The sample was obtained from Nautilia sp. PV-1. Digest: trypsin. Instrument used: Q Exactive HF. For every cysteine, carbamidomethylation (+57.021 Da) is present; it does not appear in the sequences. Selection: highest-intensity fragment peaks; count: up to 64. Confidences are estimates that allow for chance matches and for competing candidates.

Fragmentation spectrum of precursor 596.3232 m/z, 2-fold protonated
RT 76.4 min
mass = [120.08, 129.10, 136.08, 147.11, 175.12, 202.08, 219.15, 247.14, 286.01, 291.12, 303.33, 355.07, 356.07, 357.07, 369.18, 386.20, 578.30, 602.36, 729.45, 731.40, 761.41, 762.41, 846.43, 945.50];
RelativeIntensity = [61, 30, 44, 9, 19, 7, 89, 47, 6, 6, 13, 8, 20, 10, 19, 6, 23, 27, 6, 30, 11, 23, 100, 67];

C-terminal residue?
R, that is, arginine.

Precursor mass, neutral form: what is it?
Taking the proton mass 1.00728 off the m/z and then multiplying by 2 gives 1190.632 Da.

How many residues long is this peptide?
The peptide has 11 residues.

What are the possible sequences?
VFVDESVAVAR [almost certain, 99%]

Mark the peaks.
120.08 imm(F), 175.12 y_1, 219.15 a_2, 247.14 b_2, 602.36 y_6, 731.40 y_7, 846.43 y_8, 945.50 y_9